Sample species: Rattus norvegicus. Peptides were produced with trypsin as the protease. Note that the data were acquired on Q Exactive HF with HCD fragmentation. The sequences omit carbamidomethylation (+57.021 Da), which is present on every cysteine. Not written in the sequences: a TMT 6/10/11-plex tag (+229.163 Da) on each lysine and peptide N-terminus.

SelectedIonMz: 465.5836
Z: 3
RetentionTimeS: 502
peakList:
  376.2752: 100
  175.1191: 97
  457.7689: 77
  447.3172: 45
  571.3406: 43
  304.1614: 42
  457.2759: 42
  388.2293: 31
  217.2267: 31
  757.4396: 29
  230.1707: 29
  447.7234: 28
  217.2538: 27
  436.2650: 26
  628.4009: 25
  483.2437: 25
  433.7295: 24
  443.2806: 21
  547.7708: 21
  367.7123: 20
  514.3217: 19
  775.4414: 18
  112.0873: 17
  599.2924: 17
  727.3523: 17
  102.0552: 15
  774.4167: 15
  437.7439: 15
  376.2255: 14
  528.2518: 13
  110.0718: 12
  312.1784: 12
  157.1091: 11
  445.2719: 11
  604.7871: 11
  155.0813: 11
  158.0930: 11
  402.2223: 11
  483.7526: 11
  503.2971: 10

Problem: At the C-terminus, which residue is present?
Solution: R, that is, arginine.

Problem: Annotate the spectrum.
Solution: y1+ (175.1191), b5+ (571.3406), tag ion (230.1707), b3+ (443.2806), y12++ (547.7708), b4+ (514.3217), imm(R-NH3) (112.0873), y5+ (599.2924), y7+ (727.3523), imm(E) (102.0552), y4+ (528.2518), imm(H) (110.0718), y2+ (312.1784), y1-H2O+ (157.1091), y1-NH3+ (158.0930)

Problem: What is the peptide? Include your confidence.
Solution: AAAAGPGAASEHR (prob. 0.99)

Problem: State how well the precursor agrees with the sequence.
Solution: With a calculated m/z of 465.5828, the error comes to +1.8 ppm.